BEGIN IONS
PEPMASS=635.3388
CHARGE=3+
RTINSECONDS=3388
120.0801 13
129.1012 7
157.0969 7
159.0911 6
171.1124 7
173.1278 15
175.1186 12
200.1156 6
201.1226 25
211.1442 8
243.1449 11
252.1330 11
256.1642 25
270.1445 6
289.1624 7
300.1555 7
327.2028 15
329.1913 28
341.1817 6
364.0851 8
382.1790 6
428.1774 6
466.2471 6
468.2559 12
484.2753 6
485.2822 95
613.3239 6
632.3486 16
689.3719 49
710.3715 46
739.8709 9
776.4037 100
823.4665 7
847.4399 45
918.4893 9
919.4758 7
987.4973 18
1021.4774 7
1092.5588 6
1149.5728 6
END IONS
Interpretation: GVVAVEVTGGPDIPFHPGR
Certainty: 0.99
Modified residues: none
Molecular formula: C86H134N24O25
Monoisotopic mass: 1902.9952 Da
Precursor error: -0.3 ppm
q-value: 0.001
Observed mass: 1902.995 Da
Peak annotations:
- y1, 175.1186
- y3, 329.1913
- y4, 466.2471
- y5, 613.3239
- y6, 710.3715
- y7, 823.4665
- y10, 1092.5588
- y11, 1149.5728
- y14++, 739.8709
- b2, 157.0969
- b3, 256.1642
- b4, 327.2028
- a2, 129.1012
- int. AVE, 300.1555
- F immonium, 120.0801

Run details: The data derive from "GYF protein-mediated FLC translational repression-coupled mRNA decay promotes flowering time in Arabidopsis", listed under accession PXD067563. The sample derives from Arabidopsis thaliana. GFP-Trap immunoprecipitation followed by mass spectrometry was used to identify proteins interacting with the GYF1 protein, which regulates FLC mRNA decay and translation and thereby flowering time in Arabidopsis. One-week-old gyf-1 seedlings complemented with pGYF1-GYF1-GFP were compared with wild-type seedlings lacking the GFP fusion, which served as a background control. Sample details: material: seedlings; time: 1 week old; genotype: wild type; treatment: GFP-Trap pull-down; extract: GFP-Trap immunoprecipitate, on-bead digest. The proteins were cleaved with trypsin. Instrument: Orbitrap Eclipse, HCD.